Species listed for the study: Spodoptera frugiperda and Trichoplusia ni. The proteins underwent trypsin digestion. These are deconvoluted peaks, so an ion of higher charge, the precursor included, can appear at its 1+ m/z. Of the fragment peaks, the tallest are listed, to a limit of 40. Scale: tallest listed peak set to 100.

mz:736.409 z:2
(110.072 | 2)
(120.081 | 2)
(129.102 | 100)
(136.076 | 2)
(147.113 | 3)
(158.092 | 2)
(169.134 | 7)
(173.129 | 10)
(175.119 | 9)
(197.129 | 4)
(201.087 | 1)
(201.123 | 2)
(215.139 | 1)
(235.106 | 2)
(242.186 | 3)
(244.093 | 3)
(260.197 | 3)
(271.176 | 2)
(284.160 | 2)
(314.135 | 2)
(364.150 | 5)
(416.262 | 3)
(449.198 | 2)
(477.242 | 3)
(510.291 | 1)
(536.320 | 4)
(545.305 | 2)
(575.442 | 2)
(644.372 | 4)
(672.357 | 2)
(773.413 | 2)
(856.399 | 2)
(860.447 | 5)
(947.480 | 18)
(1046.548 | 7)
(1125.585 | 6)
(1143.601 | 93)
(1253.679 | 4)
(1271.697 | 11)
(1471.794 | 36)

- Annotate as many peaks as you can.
  - 175.119: y1 +R
- 416.262: y3 +QI
- 545.305: y4 +E
- 644.372: y5 +V
- 773.413: y6 +E
- 860.447: y7 +S
- 947.480: y8 +S
- 1046.548: y9 +V
- 1143.601: y10 +P
- 1271.697: y11 +K
- 201.123: b2 +SL
- 158.092: y1-17
- 271.176: y2-17
- 1125.585: y10-18
- 1253.679: y11-18
- 173.129: a2
- 169.134: internal-PV-28
- 197.129: internal-PV
- 242.186: internal-LK
- 284.160: internal-PVS

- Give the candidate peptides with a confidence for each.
  SLKPVSSEVEQIR (confident)

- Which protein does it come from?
  Uncharacterized protein LOC118277469 isoform X1 (LOC118277469, A0A9R0EX24, Spodoptera frugiperda), residues 6908 to 6920; it is shared, with other genes numbering 2.

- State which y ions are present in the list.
  y1, y3, y4, y5, y6, y7, y8, y9, y10 and y11.